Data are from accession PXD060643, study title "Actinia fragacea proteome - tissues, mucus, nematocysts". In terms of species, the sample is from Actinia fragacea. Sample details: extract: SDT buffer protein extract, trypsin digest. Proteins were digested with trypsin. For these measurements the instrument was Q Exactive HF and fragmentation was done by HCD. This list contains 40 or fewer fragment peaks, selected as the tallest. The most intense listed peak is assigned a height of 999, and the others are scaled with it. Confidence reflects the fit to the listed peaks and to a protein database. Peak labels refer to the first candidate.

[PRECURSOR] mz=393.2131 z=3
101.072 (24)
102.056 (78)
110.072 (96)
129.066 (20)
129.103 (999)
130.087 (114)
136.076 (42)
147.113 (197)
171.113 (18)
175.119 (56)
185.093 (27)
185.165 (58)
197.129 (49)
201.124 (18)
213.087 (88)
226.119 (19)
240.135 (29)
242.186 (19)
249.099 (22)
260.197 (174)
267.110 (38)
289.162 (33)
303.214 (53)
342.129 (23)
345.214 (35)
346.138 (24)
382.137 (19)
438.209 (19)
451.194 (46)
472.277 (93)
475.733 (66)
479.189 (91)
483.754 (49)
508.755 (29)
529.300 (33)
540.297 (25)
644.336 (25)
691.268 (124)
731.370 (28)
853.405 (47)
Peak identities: 147.113 is y1 +K | 260.197 is y2 +I | 472.277 is y4 +PD | 853.405 is y7 +DEH | 475.733 is y8++ +P | 129.103 is y1-H2O | 130.087 is y1-NH3 | 242.186 is y2-H2O | 342.129 is PDE internal | 382.137 is DEH internal | 479.189 is PDEH internal | 691.268 is PDEHPD internal | 102.056 is imm. E | 110.072 is imm. H
Sequences that fit: {"VKPDEHPDIK": "99%"}
Calculated mass: 1176.6139 Da | Precursor mass error: +3.0 ppm | Explained intensity: 70% | Cleavages seen: 5 of 9 | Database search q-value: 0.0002 | Measured neutral mass: 1176.617 Da